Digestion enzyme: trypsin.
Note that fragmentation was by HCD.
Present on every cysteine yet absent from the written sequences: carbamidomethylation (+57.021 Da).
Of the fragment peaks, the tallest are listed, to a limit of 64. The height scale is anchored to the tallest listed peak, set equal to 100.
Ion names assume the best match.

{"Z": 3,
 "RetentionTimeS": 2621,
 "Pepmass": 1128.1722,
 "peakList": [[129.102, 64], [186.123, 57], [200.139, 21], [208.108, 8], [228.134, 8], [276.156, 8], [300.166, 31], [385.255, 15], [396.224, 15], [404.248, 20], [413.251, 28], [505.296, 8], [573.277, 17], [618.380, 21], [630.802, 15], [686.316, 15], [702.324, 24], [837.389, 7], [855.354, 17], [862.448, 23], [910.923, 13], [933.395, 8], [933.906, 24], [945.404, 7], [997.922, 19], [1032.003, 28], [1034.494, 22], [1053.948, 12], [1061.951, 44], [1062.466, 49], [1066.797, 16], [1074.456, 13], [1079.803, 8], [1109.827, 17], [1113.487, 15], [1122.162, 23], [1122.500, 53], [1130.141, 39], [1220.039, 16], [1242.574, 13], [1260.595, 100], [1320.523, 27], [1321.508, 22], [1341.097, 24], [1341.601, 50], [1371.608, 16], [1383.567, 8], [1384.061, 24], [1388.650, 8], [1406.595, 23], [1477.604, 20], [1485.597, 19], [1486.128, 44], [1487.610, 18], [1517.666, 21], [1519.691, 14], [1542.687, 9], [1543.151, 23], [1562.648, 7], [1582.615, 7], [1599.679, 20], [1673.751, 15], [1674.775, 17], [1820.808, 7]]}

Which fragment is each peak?
y2 +EK: 276.156
y3 +K: 404.248
y4 +T: 505.296
y5 +L: 618.380
y7 +ED: 862.448
y9 +GD: 1034.494
y11 +PE: 1260.595
y11^2+: 630.802
y12 +Q: 1388.650
y15^2+ +GVE: 837.389
y16^2+ +F: 910.923
y18^2+ +NK: 1032.003
y24^2+: 1341.097
b2 +GK: 186.123
b3 +N: 300.166
b4 +I: 413.251
b5 +C: 573.277
b6 +E: 702.324
b9 +GGE: 945.404
b10 +E: 1074.456
b12 +MD: 1320.523
b14 +NK: 1562.648
b15^2+ +F: 855.354
b17^2+ +GV: 933.395
b18^2+ +E: 997.922
b19^2+ +Q: 1061.951
y1-18: 129.102
y11-18: 1242.574
y12-17: 1371.608
y12-17^2+: 686.316
b4-17: 396.224
a4: 385.255
prec-18^3+: 1122.162
prec-17^3+: 1122.500
internal NI-28: 200.139
internal NI: 228.134
y24^2+ M+1: 1341.601

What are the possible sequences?
GKNICEGGEEMDNKFGVEQPEGDEDLTKEK
Certainty: 0.99

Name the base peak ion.
Peak m/z 1260.595 -> y11: the last 11 residues (PEGDEDLTKEK), charge 1+.

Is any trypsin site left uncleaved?
Yes, 3; the enzyme did not cut after K2, K14 and K28.

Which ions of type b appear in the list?
b2, b3, b4, b5, b6, b9, b10, b12, b14, b15, b17, b18 and b19.

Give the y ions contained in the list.
y2, y3, y4, y5, y7, y9, y11, y12, y15, y16, y18 and y24.